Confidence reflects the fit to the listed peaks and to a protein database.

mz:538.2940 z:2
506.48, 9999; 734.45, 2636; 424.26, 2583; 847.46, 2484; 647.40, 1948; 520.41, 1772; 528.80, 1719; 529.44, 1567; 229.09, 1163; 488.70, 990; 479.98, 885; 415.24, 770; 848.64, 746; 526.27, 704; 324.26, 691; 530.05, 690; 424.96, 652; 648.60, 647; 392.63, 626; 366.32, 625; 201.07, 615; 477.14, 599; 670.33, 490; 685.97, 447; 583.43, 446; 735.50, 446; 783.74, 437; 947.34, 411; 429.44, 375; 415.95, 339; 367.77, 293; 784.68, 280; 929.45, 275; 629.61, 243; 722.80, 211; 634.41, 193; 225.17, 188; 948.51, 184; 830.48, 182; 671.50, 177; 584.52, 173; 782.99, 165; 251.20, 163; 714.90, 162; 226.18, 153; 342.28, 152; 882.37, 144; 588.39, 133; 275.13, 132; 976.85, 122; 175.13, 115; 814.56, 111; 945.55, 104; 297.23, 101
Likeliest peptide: VELSPM[Oxidation]QKK (very high)
Formula: C46H82N12O15S
Monoisotopic mass: 1074.5743 Da
Precursor error: -0.8 ppm
Explained intensity: 44%
Bonds covered: 6 of 8
Precursor neutral mass: 1074.573 Da
Residues whose order the peaks leave open: M6-K8
Annotation:
506.48, 9999 ?; 734.45, 2636 y6; 424.26, 2583 y7^2+; 847.46, 2484 y7; 647.40, 1948 y5; 520.41, 1772 ?; 528.80, 1719 ?; 529.44, 1567 parent-18^2+; 229.09, 1163 b2; 488.70, 990 y8^2+; 479.98, 885 y8-18^2+; 415.24, 770 y7-18^2+; 848.64, 746 y7 isotope; 526.27, 704 b5; 324.26, 691 ?; 530.05, 690 ?; 424.96, 652 ?; 648.60, 647 y5 isotope; 392.63, 626 ?; 366.32, 625 ?; 201.07, 615 a2; 477.14, 599 ?; 670.33, 490 ?; 685.97, 447 ?; 583.43, 446 ?; 735.50, 446 y6 isotope; 783.74, 437 ?; 947.34, 411 ?; 429.44, 375 ?; 415.95, 339 ?; 367.77, 293 y6^2+; 784.68, 280 ?; 929.45, 275 b8; 629.61, 243 ?; 722.80, 211 ?; 634.41, 193 ?; 225.17, 188 ?; 948.51, 184 ?; 830.48, 182 ?; 671.50, 177 ?; 584.52, 173 ?; 782.99, 165 ?; 251.20, 163 ?; 714.90, 162 ?; 226.18, 153 ?; 342.28, 152 ?; 882.37, 144 ?; 588.39, 133 ?; 275.13, 132 ?; 976.85, 122 ?; 175.13, 115 ?; 814.56, 111 ?; 945.55, 104 ?; 297.23, 101 ?

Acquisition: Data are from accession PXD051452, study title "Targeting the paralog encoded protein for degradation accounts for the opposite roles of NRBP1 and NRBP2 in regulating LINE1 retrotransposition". Organism(s): Homo sapiens. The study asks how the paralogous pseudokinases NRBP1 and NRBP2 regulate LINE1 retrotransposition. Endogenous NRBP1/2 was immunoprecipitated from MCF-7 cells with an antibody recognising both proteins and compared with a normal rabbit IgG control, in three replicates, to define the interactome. For digestion, trypsin was used. Expect fragment mass errors of up to 0.5 m/z.